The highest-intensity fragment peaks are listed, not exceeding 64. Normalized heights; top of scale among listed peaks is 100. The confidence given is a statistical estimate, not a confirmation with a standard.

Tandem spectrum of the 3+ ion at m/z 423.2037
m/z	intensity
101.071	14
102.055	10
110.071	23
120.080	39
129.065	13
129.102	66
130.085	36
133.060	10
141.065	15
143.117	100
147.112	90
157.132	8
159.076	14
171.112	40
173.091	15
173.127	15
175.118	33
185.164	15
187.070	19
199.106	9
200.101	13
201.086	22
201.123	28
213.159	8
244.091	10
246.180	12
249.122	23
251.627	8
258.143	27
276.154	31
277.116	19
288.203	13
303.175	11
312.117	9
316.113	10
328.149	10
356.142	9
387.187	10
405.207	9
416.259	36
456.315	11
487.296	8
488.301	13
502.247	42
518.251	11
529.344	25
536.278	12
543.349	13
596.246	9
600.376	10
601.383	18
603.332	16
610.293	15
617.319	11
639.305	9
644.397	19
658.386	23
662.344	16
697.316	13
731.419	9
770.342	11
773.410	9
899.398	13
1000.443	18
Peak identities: 147.112 [y1 +K] | 276.154 [y2 +E] | 502.247 [y4 +PE] | 251.627 [y4++] | 639.305 [y5 +H] | 770.342 [y6 +M] | 1000.443 [y8 +TE] | 171.112 [b2 +GI] | 129.102 [y1-H2O] | 130.085 [y1-NH3] | 258.143 [y2-H2O] | 387.187 [y3-H2O] | 143.117 [a2] | 328.149 [int. PTE] | 356.142 [int. PEE] | 596.246 [int. PTEMH] | 102.055 [immonium E] | 110.071 [immonium H]
Match: GIPTEMHPEEK (0.99)
Elemental formula: C54H86N14O19S; Calculated mass: 1266.5914 Da; Explained intensity: 44%; Cleavages seen: 7 of 10

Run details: Source organism: Vibrio cholerae O1 biovar El Tor str. N16961. Recorded for this sample: material: cell lysate immunoprecipitate; genotype: wild type with SPA-tagged vcdP over-expression plasmid; treatment: anti-FLAG pull-down; medium: LB; time: mid-log phase. Proteins were digested with trypsin. Acquisition details: instrument Q Exactive Plus, fragmentation HCD.